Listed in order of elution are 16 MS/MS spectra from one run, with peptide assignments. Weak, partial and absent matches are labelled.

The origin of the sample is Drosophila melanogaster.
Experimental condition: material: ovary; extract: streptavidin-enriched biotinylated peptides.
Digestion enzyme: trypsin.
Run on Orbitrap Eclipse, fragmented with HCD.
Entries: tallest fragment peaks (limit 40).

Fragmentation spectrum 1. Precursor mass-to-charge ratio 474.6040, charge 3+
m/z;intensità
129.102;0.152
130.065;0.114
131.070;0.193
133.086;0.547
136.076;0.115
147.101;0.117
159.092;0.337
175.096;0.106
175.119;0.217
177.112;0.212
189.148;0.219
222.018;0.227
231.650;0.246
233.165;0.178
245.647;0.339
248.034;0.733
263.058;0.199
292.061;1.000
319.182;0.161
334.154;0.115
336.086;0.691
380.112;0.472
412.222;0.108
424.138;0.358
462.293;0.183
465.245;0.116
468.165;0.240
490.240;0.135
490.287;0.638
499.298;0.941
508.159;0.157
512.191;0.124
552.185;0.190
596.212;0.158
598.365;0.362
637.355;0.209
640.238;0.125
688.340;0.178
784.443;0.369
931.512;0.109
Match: RVPHFWVPNLR via the M+1 peak
Match probability: 0.99
Other possibilities: nothing close
Modifications: none
Molecular formula: C68H101N21O13
Matched intensity: 35%
Cleavages seen: 5 of 10
Observed mass: 1420.790 Da (M+1 peak)
Marked peaks: {"499.30": "y4", "490.29": "b4", "784.44": "y6", "598.37": "y5", "245.65": "b4^2", "159.09": "immonium W", "175.12": "y1", "637.36": "b5", "462.29": "a4", "319.18": "b5^2", "931.51": "y7", "412.22": "b6^2"}

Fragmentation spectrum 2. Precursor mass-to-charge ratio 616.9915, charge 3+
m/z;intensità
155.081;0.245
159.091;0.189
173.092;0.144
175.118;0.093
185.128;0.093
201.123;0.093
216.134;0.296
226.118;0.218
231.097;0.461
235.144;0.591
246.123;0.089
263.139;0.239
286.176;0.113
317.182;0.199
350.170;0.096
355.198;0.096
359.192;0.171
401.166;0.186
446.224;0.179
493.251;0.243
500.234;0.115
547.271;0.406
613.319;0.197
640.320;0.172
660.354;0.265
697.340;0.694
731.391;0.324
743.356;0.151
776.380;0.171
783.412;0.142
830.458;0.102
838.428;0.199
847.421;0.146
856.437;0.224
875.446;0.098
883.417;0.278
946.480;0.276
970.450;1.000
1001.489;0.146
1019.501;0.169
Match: ATAPTSDVLYVALTSKPD
Match probability: 0.99
Other possibilities: nothing close
Modifications: none
Molecular formula: C82H133N19O29
Precursor error: +0.5 ppm
Matched intensity: 48%
Cleavages seen: 10 of 17
Observed mass: 1847.953 Da
Marked peaks: {"231.10": "y2", "547.27": "y5", "731.39": "y7", "216.13": "a3", "660.35": "y6", "155.08": "b2-H2O", "856.44": "b9", "226.12": "b3-H2O", "317.18": "int TSK", "838.43": "b9-H2O", "613.32": "int PTSDVL", "401.17": "int PTSD", "446.22": "y4", "359.19": "y3", "1019.50": "b10", "743.36": "b8", "1001.49": "b10-H2O", "173.09": "b2", "500.23": "int PTSDV", "286.18": "int ALT", "830.46": "y8"}

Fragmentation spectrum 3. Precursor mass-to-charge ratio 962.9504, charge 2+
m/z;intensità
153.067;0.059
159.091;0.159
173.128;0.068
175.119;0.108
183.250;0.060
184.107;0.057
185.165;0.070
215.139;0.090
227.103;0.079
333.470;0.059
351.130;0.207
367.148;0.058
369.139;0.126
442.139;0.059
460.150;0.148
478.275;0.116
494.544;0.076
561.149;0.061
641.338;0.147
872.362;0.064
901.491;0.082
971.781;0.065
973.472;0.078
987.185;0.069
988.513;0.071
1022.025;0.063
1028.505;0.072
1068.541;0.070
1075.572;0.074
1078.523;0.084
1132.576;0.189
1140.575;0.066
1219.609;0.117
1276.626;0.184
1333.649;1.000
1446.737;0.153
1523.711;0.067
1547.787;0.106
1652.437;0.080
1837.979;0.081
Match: ESC(+57.02)TIGGSGSSFIYGFVR via the M+1 peak
Match probability: 0.99
Other possibilities: nothing close
Modifications: carbamidomethylation on C3
Molecular formula: C84H126N22O28S
Matched intensity: 54%
Cleavages seen: 11 of 17
Observed mass: 1923.886 Da (M+1 peak)
Marked peaks: {"1333.65": "y13", "1132.58": "y10", "1276.63": "y12", "1446.74": "y14", "460.15": "b4-H2O", "641.34": "y5", "1219.61": "y11", "478.28": "y4", "175.12": "y1", "1547.79": "y15", "215.14": "int TI", "901.49": "y7", "988.51": "y8"}

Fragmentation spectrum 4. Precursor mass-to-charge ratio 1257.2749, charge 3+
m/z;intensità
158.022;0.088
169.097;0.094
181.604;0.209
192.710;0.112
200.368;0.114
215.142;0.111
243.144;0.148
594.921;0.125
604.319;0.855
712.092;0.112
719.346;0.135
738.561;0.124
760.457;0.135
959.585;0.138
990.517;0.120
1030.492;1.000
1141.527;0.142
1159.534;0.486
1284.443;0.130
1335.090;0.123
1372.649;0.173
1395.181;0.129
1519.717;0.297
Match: VLNKLGLDSLYAGC(+57.02)TEVTGEEFNVEPVDDGPGAFR via the M+1 peak
Match probability: 0.60
Other possibilities: something unlisted (confidence 0.40)
Observed mass: 3768.803 Da (M+1 peak)
Marked peaks: {"1030.49": "y10", "604.32": "y6", "1159.53": "y11", "1519.72": "y14", "1372.65": "y13", "243.14": "int NK", "1141.53": "y11-H2O", "719.35": "y7"}

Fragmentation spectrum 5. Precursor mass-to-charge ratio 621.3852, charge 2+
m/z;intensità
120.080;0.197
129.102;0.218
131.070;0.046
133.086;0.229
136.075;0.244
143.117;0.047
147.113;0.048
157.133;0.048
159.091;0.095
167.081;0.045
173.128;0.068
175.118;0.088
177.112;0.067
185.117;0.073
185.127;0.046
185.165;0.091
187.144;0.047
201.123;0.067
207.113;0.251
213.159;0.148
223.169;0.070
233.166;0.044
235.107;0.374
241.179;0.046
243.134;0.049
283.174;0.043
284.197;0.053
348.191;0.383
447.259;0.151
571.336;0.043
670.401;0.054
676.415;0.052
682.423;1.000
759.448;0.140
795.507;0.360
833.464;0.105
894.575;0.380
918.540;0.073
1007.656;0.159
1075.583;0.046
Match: AYIVLPSLLPR
Match probability: 0.99
Other possibilities: nothing close
Modifications: none
Molecular formula: C60H100N14O14
Precursor error: +1.2 ppm
Matched intensity: 65%
Cleavages seen: 5 of 10
Observed mass: 1240.756 Da
Marked peaks: {"682.42": "y6", "348.19": "b3", "894.58": "y8", "235.11": "b2", "795.51": "y7", "207.11": "a2", "136.08": "immonium Y", "1007.66": "y9", "447.26": "b4", "213.16": "int IV", "185.17": "int IV-CO", "175.12": "y1", "173.13": "int SL-CO", "201.12": "int SL"}

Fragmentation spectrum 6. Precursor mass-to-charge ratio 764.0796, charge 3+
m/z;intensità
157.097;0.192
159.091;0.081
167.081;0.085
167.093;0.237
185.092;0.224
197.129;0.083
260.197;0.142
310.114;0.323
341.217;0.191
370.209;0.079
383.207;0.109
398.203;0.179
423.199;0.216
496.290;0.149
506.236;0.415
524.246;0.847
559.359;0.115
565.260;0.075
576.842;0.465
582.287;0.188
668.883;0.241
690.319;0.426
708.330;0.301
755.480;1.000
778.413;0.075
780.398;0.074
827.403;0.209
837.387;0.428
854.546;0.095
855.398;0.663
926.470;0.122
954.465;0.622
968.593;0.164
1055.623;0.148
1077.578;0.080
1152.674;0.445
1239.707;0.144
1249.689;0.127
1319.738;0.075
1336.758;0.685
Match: (+57.02)-HDLTPSFVPSPSNVPVWIIK
Match probability: 0.70
Other possibilities: something unlisted (confidence 0.30)
Observed mass: 2289.217 Da
Marked peaks: {"755.48": "y6", "524.25": "b4", "1336.76": "y12", "855.40": "b7", "954.47": "b8", "576.84": "y10^2", "1152.67": "y10", "837.39": "b7-H2O", "690.32": "b6-H2O", "506.24": "b4-H2O", "310.11": "b2", "708.33": "b6", "668.88": "y12^2", "167.09": "a1", "185.09": "int PS", "423.20": "b3", "827.40": "a7", "157.10": "int PS-CO", "582.29": "int PSPSNV", "398.20": "int PSNV", "968.59": "y8", "496.29": "int PVWI", "1055.62": "y9", "1239.71": "y11", "260.20": "y2", "926.47": "a8", "559.36": "y4", "383.21": "int PVW", "854.55": "y7", "167.08": "int PS-H2O", "197.13": "int VP", "159.09": "immonium W", "1319.74": "y12-NH3"}

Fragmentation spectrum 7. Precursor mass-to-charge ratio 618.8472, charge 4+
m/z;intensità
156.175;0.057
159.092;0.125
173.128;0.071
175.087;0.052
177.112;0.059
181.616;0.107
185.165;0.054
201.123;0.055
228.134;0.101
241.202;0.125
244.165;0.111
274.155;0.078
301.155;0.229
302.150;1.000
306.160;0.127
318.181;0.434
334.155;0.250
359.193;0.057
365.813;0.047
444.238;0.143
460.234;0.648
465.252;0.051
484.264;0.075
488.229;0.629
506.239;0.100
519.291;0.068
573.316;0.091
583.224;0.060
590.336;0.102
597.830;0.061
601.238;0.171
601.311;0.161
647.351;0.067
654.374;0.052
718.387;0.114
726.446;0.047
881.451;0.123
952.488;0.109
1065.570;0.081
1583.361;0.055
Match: LNPNDTKVLAQLVIAYAQFQPK via the M+1 peak
Match probability: 0.90
Other possibilities: nothing close
Modifications: none
Molecular formula: C114H183N29O32
Matched intensity: 14%
Cleavages seen: 10 of 21
Observed mass: 2471.360 Da (M+1 peak)
Marked peaks: {"881.45": "y7", "718.39": "y6", "244.17": "y2", "952.49": "y8", "228.13": "b2", "1065.57": "y9", "519.29": "y4", "647.35": "y5", "597.83": "b11^2", "654.37": "b12^2"}

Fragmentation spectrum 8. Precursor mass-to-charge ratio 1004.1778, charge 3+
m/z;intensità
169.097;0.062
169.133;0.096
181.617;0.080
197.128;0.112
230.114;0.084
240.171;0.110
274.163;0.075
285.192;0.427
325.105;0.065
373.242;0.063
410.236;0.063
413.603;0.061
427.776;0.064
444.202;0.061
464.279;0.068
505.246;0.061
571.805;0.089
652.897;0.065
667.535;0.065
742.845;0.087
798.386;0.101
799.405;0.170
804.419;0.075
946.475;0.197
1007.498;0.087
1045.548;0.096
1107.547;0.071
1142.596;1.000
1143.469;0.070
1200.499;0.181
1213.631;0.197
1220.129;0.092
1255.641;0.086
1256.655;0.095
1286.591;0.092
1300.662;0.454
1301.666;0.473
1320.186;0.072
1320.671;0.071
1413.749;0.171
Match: (+57.02)-VKPPFYAM(+15.99)YEQGLISAPVFSFYLNR
Match probability: 0.30
Other possibilities: VK(+57.02)PPFYAM(+15.99)YEQGLISAPVFSFYLNR (confidence 0.05); something unlisted (confidence 0.65)
Localization is not certain.
Observed mass: 3009.512 Da
Marked peaks (best match): {"1142.60": "y9", "1301.67": "y11 M+1", "1300.66": "y11", "285.19": "b2", "1213.63": "y10", "946.48": "y7", "1413.75": "y12", "799.41": "y6", "197.13": "int PV", "1045.55": "y8", "169.13": "int PV-CO", "571.81": "y9^2", "742.85": "b12^2", "1007.50": "b8", "169.10": "int AP", "505.25": "int PPFY"}

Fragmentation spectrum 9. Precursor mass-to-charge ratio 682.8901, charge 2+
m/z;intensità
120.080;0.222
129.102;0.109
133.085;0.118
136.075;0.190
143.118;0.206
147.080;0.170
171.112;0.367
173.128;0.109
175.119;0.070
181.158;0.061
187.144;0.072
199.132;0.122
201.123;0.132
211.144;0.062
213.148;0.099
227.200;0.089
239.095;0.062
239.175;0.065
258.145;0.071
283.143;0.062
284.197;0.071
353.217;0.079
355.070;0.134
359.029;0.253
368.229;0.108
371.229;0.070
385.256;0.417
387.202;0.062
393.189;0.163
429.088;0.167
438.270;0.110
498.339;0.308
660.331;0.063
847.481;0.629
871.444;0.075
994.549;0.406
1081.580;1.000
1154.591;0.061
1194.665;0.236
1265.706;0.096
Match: VAISFYWLPLR
Match probability: 0.99
Other possibilities: nothing close
Modifications: none
Molecular formula: C69H101N15O14
Precursor error: +0.3 ppm
Matched intensity: 69%
Cleavages seen: 8 of 10
Observed mass: 1363.766 Da
Marked peaks: {"1081.58": "y8", "847.48": "y6", "385.26": "y3", "994.55": "y7", "171.11": "b2", "498.34": "y4", "1194.67": "y9", "120.08": "immonium F", "143.12": "a2", "136.08": "immonium Y", "201.12": "int IS", "173.13": "int IS-CO", "368.23": "y3-NH3", "1265.71": "y10", "353.22": "b4-H2O", "284.20": "b3", "175.12": "y1", "371.23": "b4", "211.14": "int LP"}

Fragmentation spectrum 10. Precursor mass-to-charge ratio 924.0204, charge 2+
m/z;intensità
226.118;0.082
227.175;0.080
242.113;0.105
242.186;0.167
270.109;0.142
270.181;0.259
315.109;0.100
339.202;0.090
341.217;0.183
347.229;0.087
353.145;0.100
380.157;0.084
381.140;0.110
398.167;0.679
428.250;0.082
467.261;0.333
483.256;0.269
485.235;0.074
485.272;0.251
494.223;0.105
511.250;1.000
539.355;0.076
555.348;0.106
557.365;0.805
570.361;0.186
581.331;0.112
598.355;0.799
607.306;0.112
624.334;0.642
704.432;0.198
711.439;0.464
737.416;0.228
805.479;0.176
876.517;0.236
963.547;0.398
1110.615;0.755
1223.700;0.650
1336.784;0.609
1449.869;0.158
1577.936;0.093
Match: (+57.02)-DPQILLFSATFPLTVK
Match probability: 0.60
Other possibilities: D(+57.02)PQILLFSATFPLTVK (confidence 0.10); something unlisted (confidence 0.30)
Localization is not certain.
Observed mass: 1846.026 Da
Marked peaks (best match): {"511.25": "b4", "557.37": "y5", "1110.62": "y10", "398.17": "b3", "1223.70": "y11", "624.33": "b5", "1336.78": "y12", "963.55": "y9", "483.26": "a4", "876.52": "y8", "737.42": "b6", "704.43": "y6", "805.48": "y7", "1449.87": "y13", "270.11": "b2", "607.31": "b5-NH3", "381.14": "b3-NH3", "242.11": "a2", "494.22": "b4-NH3", "1577.94": "y14", "339.20": "int PQI", "347.23": "y3", "380.16": "b3-H2O", "226.12": "int PQ", "227.18": "int IL", "539.36": "y5-H2O"}

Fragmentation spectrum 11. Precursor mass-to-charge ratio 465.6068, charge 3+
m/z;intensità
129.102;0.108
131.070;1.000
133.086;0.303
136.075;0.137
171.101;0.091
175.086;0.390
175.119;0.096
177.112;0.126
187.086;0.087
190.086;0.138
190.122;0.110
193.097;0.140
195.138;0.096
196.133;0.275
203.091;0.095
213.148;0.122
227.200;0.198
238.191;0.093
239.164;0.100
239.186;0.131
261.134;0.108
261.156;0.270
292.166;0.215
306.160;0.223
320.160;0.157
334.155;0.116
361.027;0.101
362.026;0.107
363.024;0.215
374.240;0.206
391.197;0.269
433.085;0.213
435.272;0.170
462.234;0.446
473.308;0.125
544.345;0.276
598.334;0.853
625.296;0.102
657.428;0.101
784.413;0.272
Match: (+57.02)-YVAAYLLAVLGGK
Match probability: 0.75
Other possibilities: something unlisted (confidence 0.25)
Observed mass: 1393.799 Da
Marked peaks: {"462.23": "b4", "544.35": "y6", "261.16": "y3", "391.20": "b3", "292.17": "a2", "374.24": "y4", "320.16": "b2", "193.10": "a1", "136.08": "immonium Y", "473.31": "y5", "129.10": "y1-H2O", "625.30": "b5", "657.43": "y7"}

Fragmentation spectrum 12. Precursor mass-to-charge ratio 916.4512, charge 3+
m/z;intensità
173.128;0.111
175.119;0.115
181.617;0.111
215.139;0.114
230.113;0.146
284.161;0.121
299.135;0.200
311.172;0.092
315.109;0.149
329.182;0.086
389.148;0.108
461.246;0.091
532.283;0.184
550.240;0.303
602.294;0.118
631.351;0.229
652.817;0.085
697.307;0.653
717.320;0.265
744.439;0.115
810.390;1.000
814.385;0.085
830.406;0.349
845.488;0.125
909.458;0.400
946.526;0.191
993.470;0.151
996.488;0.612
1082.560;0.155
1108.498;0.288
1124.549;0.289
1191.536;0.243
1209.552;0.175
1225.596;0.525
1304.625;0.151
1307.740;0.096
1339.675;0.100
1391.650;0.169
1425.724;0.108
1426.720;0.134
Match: (+57.02)-LGTLC(+57.02)DLYDTLSITQSVIFC(+57.02)NTR
Match probability: 0.60
Other possibilities: something unlisted (confidence 0.40)
Observed mass: 2746.332 Da
Marked peaks: {"810.39": "y6", "697.31": "y5", "996.49": "y8", "1225.60": "y10", "909.46": "y7", "830.41": "b7", "550.24": "y4", "1124.55": "y9", "1108.50": "b9", "717.32": "b6", "1191.54": "b10-H2O", "1209.55": "b10", "1391.65": "b12-H2O", "993.47": "b8", "1304.63": "b11-H2O", "230.11": "int TQ", "1426.72": "y12 M+1", "602.29": "b5", "175.12": "y1", "215.14": "int TL", "1425.72": "y12", "389.15": "int LC(+57.02)D", "311.17": "b3-H2O", "329.18": "b3"}

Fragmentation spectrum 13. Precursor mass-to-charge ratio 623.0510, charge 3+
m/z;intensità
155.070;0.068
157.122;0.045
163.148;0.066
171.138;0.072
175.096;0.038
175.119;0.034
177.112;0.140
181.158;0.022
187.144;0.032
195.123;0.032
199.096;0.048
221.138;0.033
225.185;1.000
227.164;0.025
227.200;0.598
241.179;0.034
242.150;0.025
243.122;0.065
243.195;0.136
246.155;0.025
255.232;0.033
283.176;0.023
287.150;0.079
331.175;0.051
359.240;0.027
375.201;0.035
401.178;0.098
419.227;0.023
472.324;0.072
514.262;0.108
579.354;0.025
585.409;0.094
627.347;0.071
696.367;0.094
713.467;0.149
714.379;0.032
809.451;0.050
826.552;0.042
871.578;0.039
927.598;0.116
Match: (+57.02)-TNQIISLITLQILLAR
Match probability: 0.75
Other possibilities: something unlisted (confidence 0.25)
Observed mass: 1866.131 Da
Marked peaks: {"713.47": "y6", "927.60": "y8", "514.26": "b4", "401.18": "b3", "585.41": "y5", "696.37": "b6-H2O", "472.32": "y4", "627.35": "b5", "809.45": "b7-H2O", "826.55": "y7", "175.12": "y1", "714.38": "b6", "359.24": "y3", "246.16": "y2"}

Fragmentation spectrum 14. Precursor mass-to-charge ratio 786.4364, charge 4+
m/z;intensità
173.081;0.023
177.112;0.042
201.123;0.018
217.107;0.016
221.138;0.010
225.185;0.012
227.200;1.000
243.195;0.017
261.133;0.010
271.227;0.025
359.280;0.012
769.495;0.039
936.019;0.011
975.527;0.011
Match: EVTSGSRLLQTVILDLQDVVLIC(+57.02)QGEKK via the M+1 peak
Match probability: 0.60
Other possibilities: something unlisted (confidence 0.40)
Observed mass: 3141.716 Da (M+1 peak)
Marked peaks: {"201.12": "a2", "975.53": "y8", "936.02": "y16^2"}

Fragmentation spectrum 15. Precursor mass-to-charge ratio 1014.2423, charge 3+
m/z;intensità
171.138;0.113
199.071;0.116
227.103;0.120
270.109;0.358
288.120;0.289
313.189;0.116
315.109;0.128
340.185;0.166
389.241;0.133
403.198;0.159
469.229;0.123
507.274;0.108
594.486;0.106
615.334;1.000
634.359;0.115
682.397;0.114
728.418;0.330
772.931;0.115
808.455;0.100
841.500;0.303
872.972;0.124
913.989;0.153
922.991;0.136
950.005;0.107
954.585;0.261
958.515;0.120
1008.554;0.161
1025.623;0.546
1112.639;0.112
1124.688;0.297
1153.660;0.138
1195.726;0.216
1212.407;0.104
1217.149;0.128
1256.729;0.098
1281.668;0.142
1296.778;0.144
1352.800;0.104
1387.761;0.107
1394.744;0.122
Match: DTALKAGQRIVNLYAETAVALLLPELEK via the M+1 peak
Match probability: 0.90
Other possibilities: nothing close
Modifications: none
Molecular formula: C137H231N35O42
Matched intensity: 70%
Cleavages seen: 12 of 27
Observed mass: 3039.705 Da (M+1 peak)
Marked peaks: {"615.33": "y5", "1025.62": "y9", "270.11": "b3-H2O", "728.42": "y6", "841.50": "y7", "1124.69": "y10", "288.12": "b3", "954.59": "y8", "1195.73": "y11", "340.19": "int LPE", "913.99": "b17-H2O^2", "1296.78": "y12", "1153.66": "b11", "922.99": "b17^2", "389.24": "y3", "469.23": "int PELE", "958.52": "b18^2", "227.10": "int PE", "199.07": "b2-H2O", "634.36": "b12^2", "950.01": "b18-NH3^2"}

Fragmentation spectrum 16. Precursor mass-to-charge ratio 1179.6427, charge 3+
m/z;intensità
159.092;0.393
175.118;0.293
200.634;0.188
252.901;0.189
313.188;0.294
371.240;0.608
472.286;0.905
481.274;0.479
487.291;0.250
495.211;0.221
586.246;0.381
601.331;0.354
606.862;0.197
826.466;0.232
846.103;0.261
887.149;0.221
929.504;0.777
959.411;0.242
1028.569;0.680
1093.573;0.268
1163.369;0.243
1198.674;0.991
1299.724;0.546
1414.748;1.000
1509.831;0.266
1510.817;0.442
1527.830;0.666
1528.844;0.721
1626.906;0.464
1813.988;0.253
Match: ALQSVVDLVVDQNEVLWVLDTGIVNTLETPVR via the M+2 peak
Match probability: 0.90
Other possibilities: nothing close
Modifications: none
Molecular formula: C158H260N40O51
Matched intensity: 78%
Cleavages seen: 13 of 31
Observed mass: 3535.906 Da (M+2 peak)
Marked peaks: {"1414.75": "y13", "1198.67": "y11", "472.29": "y4", "929.50": "y8", "1528.84": "y14 M+1", "1028.57": "y9", "1527.83": "y14", "371.24": "y3", "1299.72": "y12", "481.27": "b5-H2O", "1626.91": "y15", "1510.82": "y14-NH3", "159.09": "immonium W", "601.33": "y5", "313.19": "b3", "175.12": "y1", "1509.83": "y14-H2O", "826.47": "b8"}